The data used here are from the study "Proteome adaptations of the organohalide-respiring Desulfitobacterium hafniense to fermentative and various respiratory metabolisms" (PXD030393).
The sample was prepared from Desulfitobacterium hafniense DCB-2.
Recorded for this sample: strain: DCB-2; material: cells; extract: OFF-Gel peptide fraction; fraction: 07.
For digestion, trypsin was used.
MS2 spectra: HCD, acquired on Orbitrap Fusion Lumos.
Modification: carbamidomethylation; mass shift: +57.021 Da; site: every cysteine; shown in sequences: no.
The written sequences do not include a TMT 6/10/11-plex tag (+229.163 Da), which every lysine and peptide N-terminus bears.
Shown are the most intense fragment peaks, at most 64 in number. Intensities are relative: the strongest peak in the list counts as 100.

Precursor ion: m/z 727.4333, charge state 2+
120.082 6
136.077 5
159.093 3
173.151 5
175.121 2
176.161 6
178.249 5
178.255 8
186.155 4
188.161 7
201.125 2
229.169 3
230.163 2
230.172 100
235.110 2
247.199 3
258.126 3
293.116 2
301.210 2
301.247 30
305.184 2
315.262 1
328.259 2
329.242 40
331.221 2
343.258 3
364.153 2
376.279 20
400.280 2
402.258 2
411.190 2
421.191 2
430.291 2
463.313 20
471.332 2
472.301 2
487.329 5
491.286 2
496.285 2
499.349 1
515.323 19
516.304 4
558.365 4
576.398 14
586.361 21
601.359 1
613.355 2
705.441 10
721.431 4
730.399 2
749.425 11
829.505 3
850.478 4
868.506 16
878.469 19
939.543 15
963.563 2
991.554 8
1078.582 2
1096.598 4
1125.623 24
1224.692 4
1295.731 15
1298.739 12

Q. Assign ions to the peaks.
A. 376.279 [y1], 463.313 [y2], 576.398 [y3], 705.441 [y4], 868.506 [y5], 939.543 [y6], 1125.623 [y7], 329.242 [b1], 515.323 [b2], 586.361 [b3], 749.425 [b4], 878.469 [b5], 991.554 [b6], 1078.582 [b7], 301.247 [a1], 487.329 [a2], 558.365 [a3], 721.431 [a4], 850.478 [a5], 963.563 [a6], 201.125 [LS internal], 235.110 [AY internal], 258.126 [WA internal], 293.116 [YE internal], 364.153 [AYE internal], 421.191 [WAY internal], 136.077 [imm. Y], 159.093 [imm. W], 230.172 [tag ion]

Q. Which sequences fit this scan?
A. VWAYELSK (99%)

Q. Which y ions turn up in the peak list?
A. y1, y2, y3, y4, y5, y6 and y7.

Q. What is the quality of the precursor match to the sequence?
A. The m/z calculates to 727.4264, so the error is +9.5 ppm.